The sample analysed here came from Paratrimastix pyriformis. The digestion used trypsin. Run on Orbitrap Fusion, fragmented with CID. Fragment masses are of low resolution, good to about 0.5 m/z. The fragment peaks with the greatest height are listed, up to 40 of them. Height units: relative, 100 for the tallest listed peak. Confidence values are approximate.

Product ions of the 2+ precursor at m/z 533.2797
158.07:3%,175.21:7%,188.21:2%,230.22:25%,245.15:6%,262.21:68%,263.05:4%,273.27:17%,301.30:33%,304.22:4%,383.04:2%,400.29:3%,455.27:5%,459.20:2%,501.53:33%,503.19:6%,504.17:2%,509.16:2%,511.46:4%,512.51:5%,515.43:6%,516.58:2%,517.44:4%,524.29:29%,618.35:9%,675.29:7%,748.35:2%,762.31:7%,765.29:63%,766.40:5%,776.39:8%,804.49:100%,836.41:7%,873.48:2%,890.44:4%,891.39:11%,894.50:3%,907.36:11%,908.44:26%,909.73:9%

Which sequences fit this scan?
(+229.16)-APGYGESR
Confidence: 0.99
Could also be: -

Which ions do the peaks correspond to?
158.07: y1-NH3, 175.21: y1, 245.15: y2-NH3, 262.21: y2, 273.27: a1, 301.30: b1, 455.27: b3, 524.29: prec-H2O(2+), 618.35: b4, 675.29: b5, 748.35: y7-NH3, 765.29: y7, 766.40: y7 isotope, 776.39: a6, 804.49: b6, 873.48: b7-H2O, 891.39: b7

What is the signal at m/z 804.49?
The peak at m/z 804.49 is assigned to b6, which represents the first 6 residues (APGYGE), charge 1+.